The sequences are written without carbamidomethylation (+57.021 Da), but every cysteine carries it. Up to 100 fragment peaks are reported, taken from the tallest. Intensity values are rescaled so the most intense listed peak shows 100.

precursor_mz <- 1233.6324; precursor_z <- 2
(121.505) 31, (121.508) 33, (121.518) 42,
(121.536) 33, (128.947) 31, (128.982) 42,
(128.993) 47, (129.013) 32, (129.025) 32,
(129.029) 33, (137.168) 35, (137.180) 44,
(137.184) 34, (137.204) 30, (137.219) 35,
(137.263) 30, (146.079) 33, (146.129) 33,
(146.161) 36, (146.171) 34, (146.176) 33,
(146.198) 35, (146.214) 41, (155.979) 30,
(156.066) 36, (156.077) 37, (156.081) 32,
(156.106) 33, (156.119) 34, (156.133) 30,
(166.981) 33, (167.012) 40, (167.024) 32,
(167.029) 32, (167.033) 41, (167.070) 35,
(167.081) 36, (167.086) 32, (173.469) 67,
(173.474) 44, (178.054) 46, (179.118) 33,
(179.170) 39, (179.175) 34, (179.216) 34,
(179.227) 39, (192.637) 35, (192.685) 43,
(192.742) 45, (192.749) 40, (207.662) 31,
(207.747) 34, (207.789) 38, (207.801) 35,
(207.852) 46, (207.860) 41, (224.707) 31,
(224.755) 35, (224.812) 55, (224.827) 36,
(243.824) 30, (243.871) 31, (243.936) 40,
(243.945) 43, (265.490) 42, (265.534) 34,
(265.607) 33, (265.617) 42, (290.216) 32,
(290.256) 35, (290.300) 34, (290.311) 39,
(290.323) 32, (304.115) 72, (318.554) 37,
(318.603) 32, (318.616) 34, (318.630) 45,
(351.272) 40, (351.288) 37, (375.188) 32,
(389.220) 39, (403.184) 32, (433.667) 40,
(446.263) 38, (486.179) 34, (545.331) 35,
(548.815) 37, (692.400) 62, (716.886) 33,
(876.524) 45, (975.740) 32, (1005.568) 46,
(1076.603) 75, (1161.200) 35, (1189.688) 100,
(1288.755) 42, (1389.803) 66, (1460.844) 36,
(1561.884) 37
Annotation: b3 304.115, a4 375.188, b4 403.184, y4 446.263, y5 545.331, y6 692.400, y8 876.524, y9 1005.568, y10 1076.603, y11 1189.688, y12 1288.755, y13 1389.803, y14 1460.844, y15 1561.884
Top hit: TSDVAGDGTTTATVLAEAIFVEGLK, secure, 99%
PTMs: none
Elemental formula: C107H176N26O40
Explained intensity: 19%

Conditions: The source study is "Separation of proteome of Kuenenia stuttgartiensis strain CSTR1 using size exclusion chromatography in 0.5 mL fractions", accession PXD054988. Biological source: Candidatus Kuenenia stuttgartensis. Experimental condition: run type: fraction series; strain: CSTR1; material: cell extract; extract: size exclusion fraction F3 (0.5 mL); fraction: F3. The protein sample was treated with trypsin for digestion. Instrument and fragmentation method: Orbitrap Fusion, HCD.